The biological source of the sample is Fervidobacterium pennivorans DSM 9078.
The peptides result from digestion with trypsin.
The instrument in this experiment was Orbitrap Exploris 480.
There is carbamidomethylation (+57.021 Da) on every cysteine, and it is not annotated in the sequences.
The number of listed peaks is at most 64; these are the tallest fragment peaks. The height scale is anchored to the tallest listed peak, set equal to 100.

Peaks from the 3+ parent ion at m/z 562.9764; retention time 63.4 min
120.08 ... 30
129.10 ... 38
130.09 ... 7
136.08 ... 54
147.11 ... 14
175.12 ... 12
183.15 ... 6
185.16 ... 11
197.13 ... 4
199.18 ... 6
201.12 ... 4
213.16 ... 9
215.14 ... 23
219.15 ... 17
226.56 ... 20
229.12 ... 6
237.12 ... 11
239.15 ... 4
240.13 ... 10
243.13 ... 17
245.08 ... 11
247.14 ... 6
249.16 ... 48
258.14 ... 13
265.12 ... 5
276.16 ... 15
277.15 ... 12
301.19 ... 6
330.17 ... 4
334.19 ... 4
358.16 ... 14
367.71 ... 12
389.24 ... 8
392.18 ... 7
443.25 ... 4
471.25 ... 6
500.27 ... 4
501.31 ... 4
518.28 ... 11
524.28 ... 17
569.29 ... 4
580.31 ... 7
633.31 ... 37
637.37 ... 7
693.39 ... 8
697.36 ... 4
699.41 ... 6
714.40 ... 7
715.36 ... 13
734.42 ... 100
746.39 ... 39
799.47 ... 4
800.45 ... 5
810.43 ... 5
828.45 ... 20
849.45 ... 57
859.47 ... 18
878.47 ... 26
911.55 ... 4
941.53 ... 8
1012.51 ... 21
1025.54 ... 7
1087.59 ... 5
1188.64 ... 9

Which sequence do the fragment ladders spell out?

Precursor: m/z 562.9764; charge: 3+; neutral mass: 1685.907 Da.

y ions: C-terminus first, starting mass water plus a proton (19.018):
y1 147.11: +128.09 = K
y2 276.16: +129.05 = E
y3 389.24: +113.08 = L/I
y4 518.28: +129.04 = E
y5 633.31: +115.03 = D
y6 746.39: +113.08 = L/I
y7 859.47: +113.08 = L/I
y9 1087.59: +228.12 = perhaps D + L/I, or E + V (order unknown)
y10 1188.64: +101.05 = T
Remainder from the last y ion to MH+: 498.27 = a gap (residues unknown)

Here is the b series, read from the N-terminus and starting from a proton (1.007):
b2 243.13: +242.12 = perhaps E + L/I, or K + N (order unknown)
b ion 715.36: +472.23 = a gap (residues unknown)
b ion 828.45: +113.09 = L/I
b ion 941.53: +113.08 = L/I

Joining the ladders at b 243.13 and y 1188.64: 256.15 = perhaps K + Q (order unknown)
Joining the ladders at b 715.36 and y 1087.59: 115.03 = D

From these steps alone: <242.12><256.15>TDLLLDELEK. I and L are not distinguished.

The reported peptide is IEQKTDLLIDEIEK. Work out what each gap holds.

242.12 Da is IE, whose residues add up to 242.127.
256.15 Da is QK, whose residues add up to 256.154.
The peptide's calculated mass is 1685.909 Da.

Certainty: secure, 99%
Explained peaks: 147.11 (y1), 276.16 (y2), 389.24 (y3), 518.28 (y4), 633.31 (y5), 746.39 (y6), 859.47 (y7), 1087.59 (y9), 1188.64 (y10), 243.13 (b2), 715.36 (b6), 828.45 (b7), 941.53 (b8), 129.10 (y1-18), 130.09 (y1-17), 258.14 (y2-18), 500.27 (y4-18), 697.36 (b6-18), 810.43 (b7-18), 215.14 (a2), 800.45 (a7), 330.17 (int(TDL)), 443.25 (int(TDLL)), 471.25 (int(LIDE))
Likely co-fragmented peptide: IYDPISVYR (2+), giving 175.12 (y1), 277.15 (b2), 392.18 (b3), 524.28 (y4), 637.37 (y5), 734.42 (y6), 849.45 (y7), 1012.51 (y8)